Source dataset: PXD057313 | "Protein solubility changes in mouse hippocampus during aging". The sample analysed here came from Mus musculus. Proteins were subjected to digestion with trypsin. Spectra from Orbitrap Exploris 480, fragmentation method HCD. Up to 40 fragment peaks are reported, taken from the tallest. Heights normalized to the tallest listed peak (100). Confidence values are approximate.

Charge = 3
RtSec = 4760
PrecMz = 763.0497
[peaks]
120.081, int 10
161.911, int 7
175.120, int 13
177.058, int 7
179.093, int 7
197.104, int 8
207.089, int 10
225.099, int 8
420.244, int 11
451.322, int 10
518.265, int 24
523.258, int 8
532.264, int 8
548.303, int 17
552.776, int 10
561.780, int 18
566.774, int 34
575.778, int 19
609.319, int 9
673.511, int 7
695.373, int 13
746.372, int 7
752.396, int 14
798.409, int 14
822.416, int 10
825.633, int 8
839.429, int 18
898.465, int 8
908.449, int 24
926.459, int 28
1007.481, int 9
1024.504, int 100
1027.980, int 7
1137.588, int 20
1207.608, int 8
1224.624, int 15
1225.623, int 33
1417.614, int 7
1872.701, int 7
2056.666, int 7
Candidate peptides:
1) [TMTpro]-DQFGSSHSLPEVQQHMR | confident, 99%
PTMs: a TMTpro tag on the N-terminus
Calculated mass: 2286.1136 Da
Mass error: +6.0 ppm
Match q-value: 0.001
Source protein: Protein piccolo (Pclo, Q9QYX7)
Position in protein: 4318-4334
Species: Mus musculus
Marked peaks: 120.081 [Imm-F], 175.120 [y1], 197.104 [int(SH-CO)], 207.089 [int(SH-H2O)], 225.099 [int(SH)], 420.244 [b1], 523.258 [b7-H2O^2], 532.264 [b7^2], 548.303 [b2], 566.774 [b8-H2O^2], 575.778 [b8^2], 695.373 [b3], 752.396 [b4], 798.409 [y6], 839.429 [b5], 898.465 [a6], 908.449 [b6-H2O], 926.459 [b6], 1007.481 [y8-NH3], 1024.504 [y8], 1137.588 [y9], 1224.624 [y10]